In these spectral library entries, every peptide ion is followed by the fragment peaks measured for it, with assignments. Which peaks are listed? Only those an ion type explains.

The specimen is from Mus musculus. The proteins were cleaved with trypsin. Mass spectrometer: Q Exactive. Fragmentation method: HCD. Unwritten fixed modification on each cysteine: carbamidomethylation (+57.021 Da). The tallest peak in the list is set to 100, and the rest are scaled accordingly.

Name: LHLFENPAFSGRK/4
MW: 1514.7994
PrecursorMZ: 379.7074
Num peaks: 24
110.071 33 imm. H
120.081 95 imm. F
129.102 22 y1-H2O+
130.086 12 y1-NH3+
141.102 35 int. PA-CO
147.113 23 y1+
169.097 22 int. PA
223.155 14 a2+
251.149 100 b2+
254.813 39 y7+++
297.671 15 y5++
333.190 16 y6++
360.236 6 y3+
364.234 75 b3+
381.716 86 y7++
430.236 6 y4-NH3+
447.267 39 y4+
483.306 11 a4+
511.303 22 b4+
527.259 7 int. HLFE
594.335 36 y5+
640.342 11 b5+
665.372 31 y6+
754.392 7 b6+
Confidence in the match: firm

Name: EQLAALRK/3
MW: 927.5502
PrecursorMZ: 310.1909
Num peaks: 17
74.061 16 y1++
84.045 18 imm. E-H2O
84.081 8 imm. K-NH3
86.097 100 imm. L/I
101.071 4 imm. Q
102.055 6 a1+
129.102 10 y1-H2O+
130.087 7 y1-NH3+
147.113 16 y1+
235.658 3 y4-NH3++
244.171 3 y4++
279.690 6 y5++
336.232 3 y6++
391.747 4 y7-NH3++
416.297 3 y3+
487.335 3 y4+
558.373 3 y5+
Confidence in the match: firm

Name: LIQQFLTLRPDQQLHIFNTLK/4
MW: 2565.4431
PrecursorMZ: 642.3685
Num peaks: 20
199.180 100 a2+
227.175 23 b2+
260.197 7 y2+
436.752 9 y7++
475.287 7 y4+
608.675 15 y15+++
622.357 20 y5+
646.368 7 y16+++
695.392 18 y17+++
695.726 27 y17+++ M+1
727.396 7 y12++
735.441 18 y6+
738.074 9 y18+++
780.765 7 y19+++
872.498 16 y7+
903.995 8 y15-NH3++
912.508 23 y15++
969.051 14 y16++
969.551 23 y16++ M+1
1042.588 25 y17++
Confidence in the match: firm

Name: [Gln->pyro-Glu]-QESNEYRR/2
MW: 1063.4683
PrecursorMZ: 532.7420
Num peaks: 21
84.045 47 a1+
87.056 8 imm. N
101.071 31 imm. Q
102.055 20 imm. E
112.087 49 imm. R-NH3
136.075 18 imm. Y
175.119 100 y1+
213.087 14 a2+
241.081 26 b2+
314.192 29 y2-NH3+
328.113 14 b3+
360.675 7 y5-NH3++
404.188 14 y6-NH3++
412.703 48 y6++
442.158 9 b4+
477.256 36 y3-NH3+
494.283 8 y3+
523.736 41 p-H2O++
571.198 13 b5+
606.298 19 y4-NH3+
890.363 18 b7+
Confidence in the match: firm